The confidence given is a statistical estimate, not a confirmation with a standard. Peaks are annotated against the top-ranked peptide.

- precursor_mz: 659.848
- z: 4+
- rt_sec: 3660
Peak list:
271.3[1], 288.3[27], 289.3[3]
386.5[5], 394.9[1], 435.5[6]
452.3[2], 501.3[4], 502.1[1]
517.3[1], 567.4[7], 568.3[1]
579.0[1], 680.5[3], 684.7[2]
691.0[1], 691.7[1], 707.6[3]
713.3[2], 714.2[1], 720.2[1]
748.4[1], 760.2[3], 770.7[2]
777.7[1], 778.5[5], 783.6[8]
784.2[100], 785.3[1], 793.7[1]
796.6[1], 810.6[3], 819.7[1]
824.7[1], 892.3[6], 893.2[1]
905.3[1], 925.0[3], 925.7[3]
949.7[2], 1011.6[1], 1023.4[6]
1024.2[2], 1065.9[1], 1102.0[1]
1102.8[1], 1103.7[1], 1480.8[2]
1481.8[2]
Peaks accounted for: 288.3 [y2] | 567.4 [b2] | 386.5 [y9^3+] | 680.5 [b3] | 925.0 [b12^2+] | 707.6 [b14^3+] | 1480.8 [b9] | 1481.8 [b9 isotope] | 568.3 [b2 isotope] | 1011.6 [b5]
Candidate sequences: {"[iTRAQ8plex]-FDLLW[Dioxidation]LIQDRPDRDNDLR": "90%"}
Calculated monoisotopic mass: 2635.3661 Da; Intensity explained: 22%; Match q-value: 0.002; Precursor neutral mass: 2635.363 Da

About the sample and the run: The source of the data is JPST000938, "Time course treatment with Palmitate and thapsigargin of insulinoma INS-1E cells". Species: Rattus rattus. The sample: material: INS-1E insulinoma cells; strain: INS-1E. Protease: trypsin. Instrument: LTQ Orbitrap Velos; fragmentation: CID. Fragments were measured at unit resolution, so match them within 0.5 m/z.